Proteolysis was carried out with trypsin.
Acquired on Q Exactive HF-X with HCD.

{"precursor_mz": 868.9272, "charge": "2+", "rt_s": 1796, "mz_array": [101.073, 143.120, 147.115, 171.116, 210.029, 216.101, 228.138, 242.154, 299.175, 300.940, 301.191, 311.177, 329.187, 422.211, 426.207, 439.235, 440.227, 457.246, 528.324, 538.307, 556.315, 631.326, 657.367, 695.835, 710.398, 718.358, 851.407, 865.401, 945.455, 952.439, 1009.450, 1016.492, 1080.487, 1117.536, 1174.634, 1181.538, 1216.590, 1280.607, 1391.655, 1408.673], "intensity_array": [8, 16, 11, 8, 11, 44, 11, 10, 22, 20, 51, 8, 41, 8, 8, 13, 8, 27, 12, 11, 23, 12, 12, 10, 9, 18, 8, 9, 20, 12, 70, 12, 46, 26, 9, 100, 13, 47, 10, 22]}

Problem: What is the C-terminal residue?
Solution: Lysine, symbol K.

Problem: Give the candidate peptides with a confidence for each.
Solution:
1. SAGIQVTAGSM(ox)SGGNQQK	99%

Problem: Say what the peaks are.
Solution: {"147.115": "y1 +K", "631.326": "y6", "718.358": "y7 +S", "865.401": "y8 +M(ox)", "1009.450": "y10 +GS", "1080.487": "y11 +A", "1181.538": "y12 +T", "1280.607": "y13 +V", "1408.673": "y14 +Q", "216.101": "b3 +SAG", "329.187": "b4 +I", "457.246": "b5 +Q", "556.315": "b6 +V", "657.367": "b7 +T", "945.455": "y10-CH4SO", "1016.492": "y11-CH4SO", "1117.536": "y12-CH4SO", "695.835": "y14-H2O++", "311.177": "b4-H2O", "439.235": "b5-H2O", "538.307": "b6-H2O", "710.398": "b8-H2O", "301.191": "a4", "528.324": "a6", "143.120": "internal-GI-CO", "171.116": "internal-GI", "228.138": "internal-QV", "242.154": "internal-IQ", "299.175": "internal-GIQ", "101.073": "imm(Q)"}

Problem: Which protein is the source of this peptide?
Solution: ABC transporter ATP-binding protein (KII88_00295, A0AB35FVX3, Leuconostoc gelidum), residues 395 to 412 (not unique: other genes encoding it, 2).

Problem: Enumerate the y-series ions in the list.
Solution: y1, y6, y7, y8, y10, y11, y12, y13 and y14.

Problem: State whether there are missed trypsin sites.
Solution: No missed sites.